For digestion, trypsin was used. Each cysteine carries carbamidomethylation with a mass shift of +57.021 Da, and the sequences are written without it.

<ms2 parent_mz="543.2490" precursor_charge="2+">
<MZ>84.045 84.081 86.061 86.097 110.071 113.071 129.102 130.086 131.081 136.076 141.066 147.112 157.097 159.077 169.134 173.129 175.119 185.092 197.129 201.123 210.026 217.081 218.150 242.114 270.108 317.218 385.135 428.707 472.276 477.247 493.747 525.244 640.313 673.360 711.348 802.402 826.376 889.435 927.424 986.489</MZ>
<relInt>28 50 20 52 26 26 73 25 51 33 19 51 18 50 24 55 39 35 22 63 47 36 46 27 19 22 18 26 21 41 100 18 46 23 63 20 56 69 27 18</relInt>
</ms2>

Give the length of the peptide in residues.
Residue count: 10.

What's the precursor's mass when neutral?
M = (m/z − 1.00728) × 2 = 1084.483 Da.

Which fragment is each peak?
y1 +K 147.112, y2 +A 218.150, y3 +V 317.218, y4 +C 477.247, y5 +Y 640.313, y6 +A 711.348, y7 +D 826.376, y8 +T 927.424, b2 +GT 159.077, y1-H2O 129.102, y1-NH3 130.086, y2-NH3 201.123, b2-H2O 141.066, b3-H2O 242.114, a2 131.081, internal TD 217.081, imm(K-NH3) 84.081, imm(Y) 136.076

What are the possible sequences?
GTTDAYCVAK
Reliability: 99%

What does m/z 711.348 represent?
The peak at m/z 711.348 is assigned to y6, which represents the last 6 residues (AYCVAK), charge 1+.

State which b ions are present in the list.
b2.

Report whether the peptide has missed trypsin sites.
None.